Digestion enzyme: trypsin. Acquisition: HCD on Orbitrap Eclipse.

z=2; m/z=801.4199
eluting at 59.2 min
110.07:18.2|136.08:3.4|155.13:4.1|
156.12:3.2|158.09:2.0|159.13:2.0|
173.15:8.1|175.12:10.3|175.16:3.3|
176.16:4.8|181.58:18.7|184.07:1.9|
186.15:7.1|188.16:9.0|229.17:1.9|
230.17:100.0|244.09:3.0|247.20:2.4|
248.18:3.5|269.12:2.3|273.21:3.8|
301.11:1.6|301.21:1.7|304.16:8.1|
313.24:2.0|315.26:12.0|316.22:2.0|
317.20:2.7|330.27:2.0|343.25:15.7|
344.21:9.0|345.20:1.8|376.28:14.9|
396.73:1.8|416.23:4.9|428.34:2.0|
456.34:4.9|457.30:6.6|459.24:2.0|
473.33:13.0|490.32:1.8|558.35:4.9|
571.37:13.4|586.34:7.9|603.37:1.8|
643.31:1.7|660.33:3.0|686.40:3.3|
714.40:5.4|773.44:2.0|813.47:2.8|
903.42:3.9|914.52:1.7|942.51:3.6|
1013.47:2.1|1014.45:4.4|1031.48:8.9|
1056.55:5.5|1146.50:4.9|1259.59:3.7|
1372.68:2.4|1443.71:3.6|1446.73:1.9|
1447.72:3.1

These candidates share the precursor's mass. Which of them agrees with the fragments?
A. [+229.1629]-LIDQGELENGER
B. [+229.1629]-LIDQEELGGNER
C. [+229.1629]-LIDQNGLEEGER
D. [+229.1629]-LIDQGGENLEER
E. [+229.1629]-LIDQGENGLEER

Answer: D

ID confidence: confident, 99%
Assigned peaks:
230.17	tag ion
343.25	b1
571.37	b3
315.26	a1
175.12	y1
1031.48	y9
304.16	y2
1056.55	b8
456.34	b2
1146.50	y10
1014.45	y9-NH3
903.42	y8
1259.59	y11
942.51	b7
244.09	internal GGE
660.33	y5
813.47	b6
1013.47	y9-H2O
158.09	y1-NH3
428.34	a2
643.31	y5-NH3
914.52	a7
301.11	internal DQG